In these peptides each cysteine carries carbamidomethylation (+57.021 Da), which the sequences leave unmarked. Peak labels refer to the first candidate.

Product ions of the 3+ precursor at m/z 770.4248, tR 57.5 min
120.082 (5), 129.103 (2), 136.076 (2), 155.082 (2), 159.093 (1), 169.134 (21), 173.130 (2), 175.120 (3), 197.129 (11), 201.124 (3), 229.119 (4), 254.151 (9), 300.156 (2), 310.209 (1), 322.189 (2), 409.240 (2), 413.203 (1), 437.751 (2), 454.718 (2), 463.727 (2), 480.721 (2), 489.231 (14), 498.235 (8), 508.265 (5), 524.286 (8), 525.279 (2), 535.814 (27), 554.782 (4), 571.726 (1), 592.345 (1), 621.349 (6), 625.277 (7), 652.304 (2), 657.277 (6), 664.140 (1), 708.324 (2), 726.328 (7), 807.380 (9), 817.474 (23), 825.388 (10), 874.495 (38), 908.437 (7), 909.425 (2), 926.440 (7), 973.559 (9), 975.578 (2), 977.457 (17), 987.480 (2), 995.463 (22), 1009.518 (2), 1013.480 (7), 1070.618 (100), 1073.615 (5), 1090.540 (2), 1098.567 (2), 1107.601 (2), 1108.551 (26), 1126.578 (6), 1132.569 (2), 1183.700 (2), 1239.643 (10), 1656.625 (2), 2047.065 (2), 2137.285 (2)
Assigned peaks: 1070.618 = y9, 874.495 = y7, 535.814 = y9++, 1108.551 = b10-H2O, 817.474 = y6, 995.463 = b9-H2O, 169.134 = int PV-CO, 197.129 = int PV, 1239.643 = b11, 825.388 = b7, 973.559 = y8, 254.151 = int PVG, 807.380 = b7-H2O, 498.235 = b9-H2O++, 625.277 = b5, 1013.480 = b9, 726.328 = b6, 908.437 = b8-H2O, 926.440 = b8, 621.349 = y4, 508.265 = y3, 120.082 = imm F, 554.782 = b10-H2O++, 201.124 = int TV, 175.120 = y1, 454.718 = b8-H2O++, 1183.700 = y10, 708.324 = b6-H2O, 463.727 = b8++, 437.751 = y7++, 409.240 = y6++, 155.082 = int GP, 173.130 = int TV-CO, 322.189 = y2, 413.203 = b7++, 159.093 = imm W, 592.345 = y10++
Proposed peptide: (ac)-ATLHCTVTSLLPVGPVLWFR, probability 0.99
Mods: acetylation on the N-terminus; Elemental formula: C108H169N27O27S; Monoisotopic mass: 2308.2402 Da; Share of listed intensity explained: 81%; Cleavages seen: 14 of 19; Protein: Signal-regulatory protein gamma (SIRPG, Q9P1W8); Taxon: Homo sapiens; Precursor neutral mass: 2308.253 Da; Residues the ladder does not order: A1-C5, P15-V16

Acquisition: The sample was prepared from Homo sapiens. Fragmented by HCD.